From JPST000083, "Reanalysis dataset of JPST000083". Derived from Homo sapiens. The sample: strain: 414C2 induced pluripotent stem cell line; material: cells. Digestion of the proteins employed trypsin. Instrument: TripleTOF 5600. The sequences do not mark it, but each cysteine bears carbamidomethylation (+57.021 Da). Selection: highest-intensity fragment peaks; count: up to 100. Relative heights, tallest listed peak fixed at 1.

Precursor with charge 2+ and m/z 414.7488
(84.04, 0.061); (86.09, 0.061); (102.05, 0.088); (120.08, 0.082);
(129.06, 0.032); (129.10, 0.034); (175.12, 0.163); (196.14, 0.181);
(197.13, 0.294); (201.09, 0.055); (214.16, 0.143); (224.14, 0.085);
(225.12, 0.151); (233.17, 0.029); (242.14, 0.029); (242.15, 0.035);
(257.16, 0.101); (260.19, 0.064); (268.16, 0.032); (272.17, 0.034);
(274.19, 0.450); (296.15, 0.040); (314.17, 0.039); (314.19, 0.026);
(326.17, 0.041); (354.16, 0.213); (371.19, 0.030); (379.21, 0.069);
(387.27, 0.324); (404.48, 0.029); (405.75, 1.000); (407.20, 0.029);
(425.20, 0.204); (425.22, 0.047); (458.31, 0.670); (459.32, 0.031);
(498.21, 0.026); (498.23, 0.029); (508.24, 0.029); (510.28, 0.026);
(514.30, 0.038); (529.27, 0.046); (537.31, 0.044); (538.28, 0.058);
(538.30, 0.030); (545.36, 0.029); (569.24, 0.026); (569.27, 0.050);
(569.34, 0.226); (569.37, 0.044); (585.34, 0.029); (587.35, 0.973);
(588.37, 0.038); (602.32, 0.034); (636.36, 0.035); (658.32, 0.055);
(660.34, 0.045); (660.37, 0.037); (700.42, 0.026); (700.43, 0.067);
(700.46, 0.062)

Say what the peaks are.
y1 +R 175.12; y2 +V 274.19; y3 +I 387.27; y4 +A 458.31; y5 +E 587.35; y6 +L 700.43; b2 +QL 242.15; b3 +E 371.19; y2-NH3 257.16; y5-H2O 569.34; b2-H2O 224.14; b2-NH3 225.12; b3-NH3 354.16; b4-NH3 425.20; b5-H2O 537.31; b5-NH3 538.28; a2 214.16; precursor-H2O(2+) 405.75; internal-EA 201.09; internal-LEA 314.17; imm(E-H2O) 84.04; imm(L/I) 86.09

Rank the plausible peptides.
QLEAIVR - confident

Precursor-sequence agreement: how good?
Calculation gives m/z 414.7505, hence an error of -4.2 ppm.